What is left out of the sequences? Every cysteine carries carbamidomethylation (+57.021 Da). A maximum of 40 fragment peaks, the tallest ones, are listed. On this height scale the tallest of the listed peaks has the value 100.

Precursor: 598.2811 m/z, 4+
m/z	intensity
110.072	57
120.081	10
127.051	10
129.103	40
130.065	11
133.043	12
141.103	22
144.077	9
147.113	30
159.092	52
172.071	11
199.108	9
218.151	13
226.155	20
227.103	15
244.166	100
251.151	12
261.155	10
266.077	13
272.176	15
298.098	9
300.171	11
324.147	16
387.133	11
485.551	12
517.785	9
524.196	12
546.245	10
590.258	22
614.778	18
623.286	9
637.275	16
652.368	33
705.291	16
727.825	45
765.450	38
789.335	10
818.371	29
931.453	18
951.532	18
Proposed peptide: NGQWHLSLPECHIIDCGEPK [90%]
PTMs: only the fixed ones | Monoisotopic mass: 2389.0943 Da | Bonds covered: 9 of 19 | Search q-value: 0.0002 | Protein match: complement subcomponent C1r (c1r, A0ABM3DC40) | Residues: 361-380 | Protein's organism: Salmo salar | Order taken from the database: N1-G2, Q3-L8, P9-E10, C11-H12, C16-E18
Identified fragments: 110.072 = Imm-H, 129.103 = y1-H2O, 133.043 = Imm-C(cam), 144.077 = a2, 147.113 = y1, 159.092 = Imm-W, 172.071 = b2, 199.108 = int. PE-CO, 226.155 = y2-H2O, 227.103 = int. PE, 244.166 = y2, 251.151 = int. HL, 298.098 = int. CH, 324.147 = int. WH, 387.133 = int. PEC, 485.551 = y12(3+), 524.196 = int. PECH, 590.258 = y5, 614.778 = y10(2+), 637.275 = int. PECHI, 705.291 = y6, 727.825 = y12(2+), 818.371 = y7, 931.453 = y8

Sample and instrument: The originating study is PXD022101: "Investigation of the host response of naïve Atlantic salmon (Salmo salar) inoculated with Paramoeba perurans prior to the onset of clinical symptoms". The origin of the sample is Salmo salar. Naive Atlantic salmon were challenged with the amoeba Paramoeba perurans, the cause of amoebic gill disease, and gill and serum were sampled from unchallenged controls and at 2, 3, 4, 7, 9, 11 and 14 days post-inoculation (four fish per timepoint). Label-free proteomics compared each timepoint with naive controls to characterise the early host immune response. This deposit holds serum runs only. Conditions of this sample: material: blood serum. Digestion protease: trypsin. These are HCD spectra acquired on Q Exactive.